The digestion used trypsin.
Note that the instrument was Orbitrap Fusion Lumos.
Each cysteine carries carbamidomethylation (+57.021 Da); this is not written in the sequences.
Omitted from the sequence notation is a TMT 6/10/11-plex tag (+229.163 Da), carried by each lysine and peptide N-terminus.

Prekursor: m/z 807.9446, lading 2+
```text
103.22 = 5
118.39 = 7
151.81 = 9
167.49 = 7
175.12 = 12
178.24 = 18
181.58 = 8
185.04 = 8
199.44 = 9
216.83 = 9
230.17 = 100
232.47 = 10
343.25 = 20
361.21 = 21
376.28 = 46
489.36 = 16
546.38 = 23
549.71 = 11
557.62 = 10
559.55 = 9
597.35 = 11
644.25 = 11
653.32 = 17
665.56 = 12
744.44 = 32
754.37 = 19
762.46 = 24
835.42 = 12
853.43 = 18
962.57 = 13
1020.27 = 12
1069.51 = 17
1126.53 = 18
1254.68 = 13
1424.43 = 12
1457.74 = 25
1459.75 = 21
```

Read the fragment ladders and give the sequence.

A precursor at m/z 807.9446 with charge 2+ means a neutral mass of 1613.875 Da.

y series, C-terminal end first, starting from the mass of water plus a proton (19.018):
y1 376.28: +357.26 = K(+229.16)
y2 489.36: +113.08 = L/I
y3 546.38: +57.02 = G
y5 762.46: +216.08 = a mass that would fit D + T, or E + S
y7 962.57: +200.11 = a mass that would fit L/I + S, or T + V
y9 1254.68: +292.11 = a mass that would fit E + Y
Difference between MH+ and the last y ion: 360.20 = M with the terminal +229.16

b series (read from the N-terminus; start 1.007, a proton):
b1 361.21: +360.20 = M with the terminal +229.16
b3 653.32: +292.11 = a mass that would fit E + Y
b4 754.37: +101.05 = T
b5 853.43: +99.06 = V
b7 1069.51: +216.08 = a mass that would fit D + T, or E + S
b8 1126.53: +57.02 = G
From the final b ion to the whole peptide (MH+ minus water): 470.34 = a mass that would fit K(+229.16) + L/I

So far the sequence reads M<292.11>TV<216.08>GLK, with masses in place of the unread parts. Leu and Ile weigh the same, so both are written L.

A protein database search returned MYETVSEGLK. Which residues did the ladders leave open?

292.11 Da is YE, whose residues add up to 292.106.
216.08 Da is SE, whose residues add up to 216.075.
Peptide mass: 1613.874 Da (calculated).

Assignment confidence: 99%
Assignments: y1+ +K 376.28, y2+ +L 489.36, y3+ +G 546.38, y5+ +SE 762.46, y7+ +TV 962.57, y9+ +YE 1254.68, b1+ +M 361.21, b3+ +YE 653.32, b4+ +T 754.37, b5+ +V 853.43, b7+ +SE 1069.51, b8+ +G 1126.53, y5-H2O+ 744.44, b5-H2O+ 835.42, tag ion 230.17